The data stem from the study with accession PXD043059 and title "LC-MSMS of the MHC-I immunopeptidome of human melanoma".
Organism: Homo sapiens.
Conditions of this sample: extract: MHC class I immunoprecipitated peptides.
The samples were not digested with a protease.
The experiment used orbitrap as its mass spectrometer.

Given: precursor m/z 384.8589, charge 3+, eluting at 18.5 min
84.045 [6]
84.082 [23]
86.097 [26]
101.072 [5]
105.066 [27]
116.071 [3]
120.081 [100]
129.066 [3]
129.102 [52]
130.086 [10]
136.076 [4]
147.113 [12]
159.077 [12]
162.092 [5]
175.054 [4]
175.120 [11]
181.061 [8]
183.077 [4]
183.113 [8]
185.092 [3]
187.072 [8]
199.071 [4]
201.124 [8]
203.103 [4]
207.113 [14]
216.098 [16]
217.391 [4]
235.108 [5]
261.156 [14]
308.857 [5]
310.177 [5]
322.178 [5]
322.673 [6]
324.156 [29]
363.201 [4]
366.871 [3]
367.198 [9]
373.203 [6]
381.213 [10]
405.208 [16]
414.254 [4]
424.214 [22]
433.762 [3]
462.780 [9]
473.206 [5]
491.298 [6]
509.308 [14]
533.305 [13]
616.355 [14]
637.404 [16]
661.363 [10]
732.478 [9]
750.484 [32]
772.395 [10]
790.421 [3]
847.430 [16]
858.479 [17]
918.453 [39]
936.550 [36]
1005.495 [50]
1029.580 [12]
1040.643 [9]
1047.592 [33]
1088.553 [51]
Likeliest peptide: FSAGEQKTER (confident)
PTMs: none; Calculated mass: 1151.5571 Da; Precursor mass error: -1.9 ppm; Cleavages seen: 8 of 9; Organism: Homo sapiens; Order not shown by the fragments: T8-E9
Interpreted peaks: 84.045 [immonium E-H2O], 84.082 [immonium K-NH3], 101.072 [immonium Q], 120.081 [immonium F], 175.120 [y1], 207.113 [a2], 235.108 [b2], 322.178 [y5-H2O++], 322.673 [y5-NH3++], 405.208 [y3], 424.214 [y7++], 533.305 [y4], 661.363 [y5], 772.395 [y6-H2O], 790.421 [y6], 847.430 [y7], 918.453 [y8], 1005.495 [y9]
Probable second peptide in the scan: SQADIKKAYK, 3+, precursor 384.55. Ions: 147.113 [y1], 216.098 [b2], 310.177 [y2], 381.213 [y3], 509.308 [y4], 637.404 [y5], 750.484 [y6], 936.550 [y8]